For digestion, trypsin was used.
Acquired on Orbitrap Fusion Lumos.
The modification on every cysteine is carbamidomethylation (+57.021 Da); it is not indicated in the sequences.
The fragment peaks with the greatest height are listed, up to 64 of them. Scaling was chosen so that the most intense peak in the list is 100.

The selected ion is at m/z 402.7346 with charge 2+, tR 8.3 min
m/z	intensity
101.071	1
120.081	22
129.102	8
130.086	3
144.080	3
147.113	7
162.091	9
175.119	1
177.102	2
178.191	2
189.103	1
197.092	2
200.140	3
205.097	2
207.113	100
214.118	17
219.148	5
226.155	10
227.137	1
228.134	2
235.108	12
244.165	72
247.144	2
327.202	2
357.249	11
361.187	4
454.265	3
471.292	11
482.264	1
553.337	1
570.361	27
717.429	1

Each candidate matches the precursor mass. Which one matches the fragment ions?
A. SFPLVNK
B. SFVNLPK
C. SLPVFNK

It is B, SFVNLPK. Match counts for b and y ions: 4 for A, 7 for B and 2 for C.

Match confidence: 99%
Peak annotations:
- y1, 147.113
- y2, 244.165
- y3, 357.249
- y4, 471.292
- y5, 570.361
- y6, 717.429
- b2, 235.108
- y1-H2O, 129.102
- y1-NH3, 130.086
- y2-H2O, 226.155
- y2-NH3, 227.137
- y4-NH3, 454.265
- y5-NH3, 553.337
- a2, 207.113
- internal NL-CO, 200.140
- internal VN, 214.118
- internal FV-CO, 219.148
- internal NL, 228.134
- internal FV, 247.144
- internal VNL, 327.202
- internal FVN, 361.187
- imm F, 120.081